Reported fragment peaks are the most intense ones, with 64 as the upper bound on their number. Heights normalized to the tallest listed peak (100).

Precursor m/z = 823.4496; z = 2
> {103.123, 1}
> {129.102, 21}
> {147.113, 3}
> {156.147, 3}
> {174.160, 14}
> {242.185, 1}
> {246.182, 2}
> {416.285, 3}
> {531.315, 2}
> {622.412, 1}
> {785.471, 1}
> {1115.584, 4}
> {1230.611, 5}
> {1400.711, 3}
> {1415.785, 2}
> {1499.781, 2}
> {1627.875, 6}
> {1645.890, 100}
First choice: RGPLVVYSQDN[Deamidated]GLVK - probable, 90%
PTMs: deamidation on N11
Formula: C73H120N20O23
Calculated mass: 1644.8835 Da
Precursor error: +0.7 ppm
Order not shown by the fragments: R1-V6, S8-D10, G12-L13
Peak labels: y1-H2O (129.10); y1 (147.11); y2 (246.18); y4 (416.29); y5 (531.32); b6 (622.41); b7 (785.47); b10 (1115.58); b11 (1230.61); b13 (1400.71); b14 (1499.78); precursor (1645.89)

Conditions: Protein cleavage by trypsin.